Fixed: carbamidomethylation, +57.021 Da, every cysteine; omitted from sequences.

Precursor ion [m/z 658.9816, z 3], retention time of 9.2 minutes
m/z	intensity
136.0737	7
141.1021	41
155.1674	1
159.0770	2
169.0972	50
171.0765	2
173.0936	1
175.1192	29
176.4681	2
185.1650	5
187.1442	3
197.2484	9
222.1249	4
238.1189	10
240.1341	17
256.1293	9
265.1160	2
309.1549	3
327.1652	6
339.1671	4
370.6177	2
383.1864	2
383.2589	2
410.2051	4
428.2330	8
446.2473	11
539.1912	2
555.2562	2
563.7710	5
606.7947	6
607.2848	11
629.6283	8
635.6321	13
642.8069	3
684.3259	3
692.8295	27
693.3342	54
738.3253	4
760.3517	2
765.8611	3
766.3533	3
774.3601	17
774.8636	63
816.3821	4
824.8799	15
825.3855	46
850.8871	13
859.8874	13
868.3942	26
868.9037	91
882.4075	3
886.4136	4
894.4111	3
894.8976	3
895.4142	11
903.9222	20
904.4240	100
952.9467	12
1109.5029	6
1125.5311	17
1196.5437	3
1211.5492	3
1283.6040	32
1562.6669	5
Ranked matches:
#1 APASTYTASPSGVSHDRDR: confident
Molecular formula: C81H127N27O31 | Precursor error: +1.9 ppm | Explained intensity: 44% | Cleavages seen: 10 of 18 | Protein: Uncharacterized protein (SMACR_05892, A0A8S9A0E9) | Measured neutral mass: 1973.923 Da | Residues whose order the peaks leave open: A1-P2, P10-D16, R17-D18
Annotation: 136.07 (immonium Y) | 141.10 (a2) | 159.08 (int AS) | 169.10 (b2) | 175.12 (y1) | 222.12 (b3-H2O) | 238.12 (int PAS-H2O) | 240.13 (b3) | 256.13 (int PAS) | 265.12 (int TY) | 309.15 (b4-H2O) | 327.17 (b4) | 410.21 (b5-H2O) | 428.23 (y3-H2O) | 446.25 (y3) | 606.79 (y11^2+) | 684.33 (y13-NH3^2+) | 692.83 (y13^2+) | 765.86 (y14-NH3^2+) | 774.36 (y14^2+) | 816.38 (y15-NH3^2+) | 824.88 (y15^2+) | 859.89 (y16-NH3^2+) | 868.39 (y16^2+) | 895.41 (y17-NH3^2+) | 903.92 (y17^2+) | 1125.53 (y10) | 1283.60 (y12)

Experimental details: Source organism: Sordaria macrospora. Sample details: strain: R19027 (wild type); genotype: wild type; genome: PRJNA391581; material: mycelium; time: 7 days; medium: BMM liquid medium; method: trypsin digestion, pH 8. Proteins were proteolysed with trypsin.